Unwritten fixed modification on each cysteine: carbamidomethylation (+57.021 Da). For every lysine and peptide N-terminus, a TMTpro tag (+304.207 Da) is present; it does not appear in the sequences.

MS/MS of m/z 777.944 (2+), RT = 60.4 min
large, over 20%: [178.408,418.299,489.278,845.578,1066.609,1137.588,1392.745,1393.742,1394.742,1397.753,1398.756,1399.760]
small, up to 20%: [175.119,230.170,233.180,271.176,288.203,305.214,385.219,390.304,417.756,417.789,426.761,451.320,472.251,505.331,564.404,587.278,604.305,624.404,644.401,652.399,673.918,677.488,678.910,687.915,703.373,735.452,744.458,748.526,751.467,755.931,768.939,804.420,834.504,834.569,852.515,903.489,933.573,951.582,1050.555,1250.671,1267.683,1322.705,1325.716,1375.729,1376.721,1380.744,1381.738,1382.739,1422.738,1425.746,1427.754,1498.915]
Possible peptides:
#1 LSFVTVDSNLR, near certain
Mods: only the fixed ones; Molecular formula: C63[13C]7H116N16[15N]2O21; Monoisotopic mass: 1553.8738 Da; Bond coverage: 9 of 10; Source protein: Alpha-2-macroglobulin (A2M, Q7SIH1); Protein positions: 350-360; Organism: Bos taurus
Marked peaks:
  489.278 y4
  1137.588 y10
  418.299 b1
  1066.609 b7
  175.119 y1
  751.467 b4
  652.399 b3
  1050.555 y9
  804.420 y7
  505.331 b2
  305.214 intact tag
  852.515 b5
  390.304 a1
  903.489 y8
  834.504 b5-H2O
  768.939 p-H2O++
  604.305 y5
  951.582 b6
  1267.683 b9
  271.176 y2-NH3
  703.373 y6
  385.219 y3-NH3
  288.203 y2
  624.404 a3
  587.278 y5-NH3
  933.573 b6-H2O
  472.251 y4-NH3

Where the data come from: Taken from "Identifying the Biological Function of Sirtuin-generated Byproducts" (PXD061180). The sample originates from Homo sapiens. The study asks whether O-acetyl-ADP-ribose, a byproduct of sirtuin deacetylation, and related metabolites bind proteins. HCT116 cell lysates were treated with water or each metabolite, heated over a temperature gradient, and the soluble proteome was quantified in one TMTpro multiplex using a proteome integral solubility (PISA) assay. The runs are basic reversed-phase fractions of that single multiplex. Experimental condition: strain: HCT116; material: cell lysate; extract: soluble fraction after 48-58 °C heat gradient; multiplexed treatments: water control, O-acetyl-ADP-ribose, ADP-ribose, nicotinamide, NAD, AMP (1 mM each). Digestion enzyme: trypsin. Acquired on Orbitrap Fusion Lumos with HCD.